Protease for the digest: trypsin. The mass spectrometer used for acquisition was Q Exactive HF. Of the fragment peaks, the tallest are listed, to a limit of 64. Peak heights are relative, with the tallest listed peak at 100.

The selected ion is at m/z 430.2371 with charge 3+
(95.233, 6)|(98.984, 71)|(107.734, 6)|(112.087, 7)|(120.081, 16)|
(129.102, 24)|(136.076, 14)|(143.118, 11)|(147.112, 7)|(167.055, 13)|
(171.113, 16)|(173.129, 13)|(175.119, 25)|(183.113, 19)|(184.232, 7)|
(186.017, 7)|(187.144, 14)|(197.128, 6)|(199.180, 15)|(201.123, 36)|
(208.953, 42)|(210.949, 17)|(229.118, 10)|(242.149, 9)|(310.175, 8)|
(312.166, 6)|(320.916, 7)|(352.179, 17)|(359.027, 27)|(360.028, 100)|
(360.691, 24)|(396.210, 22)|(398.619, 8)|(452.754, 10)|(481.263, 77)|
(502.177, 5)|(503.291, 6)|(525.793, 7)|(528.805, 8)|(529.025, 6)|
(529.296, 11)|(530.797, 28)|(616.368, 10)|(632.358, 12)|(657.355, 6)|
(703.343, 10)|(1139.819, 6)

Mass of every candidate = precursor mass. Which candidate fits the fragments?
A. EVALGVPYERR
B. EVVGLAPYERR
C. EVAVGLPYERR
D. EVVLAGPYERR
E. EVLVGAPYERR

B fits best. Matches (b and y ions) = 5 for A, 8 for B, 5 for C, 6 for D and 6 for E.

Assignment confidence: almost certain, 99%
Fragment ions: 112.087 immonium R-NH3, 136.076 immonium Y, 175.119 y1, 201.123 a2, 229.118 b2, 242.149 internal GLA, 310.175 b3-H2O, 312.166 y4²⁺, 352.179 y5-NH3²⁺, 360.691 y5²⁺, 396.210 y6²⁺, 452.754 y7²⁺, 481.263 y8²⁺, 530.797 y9²⁺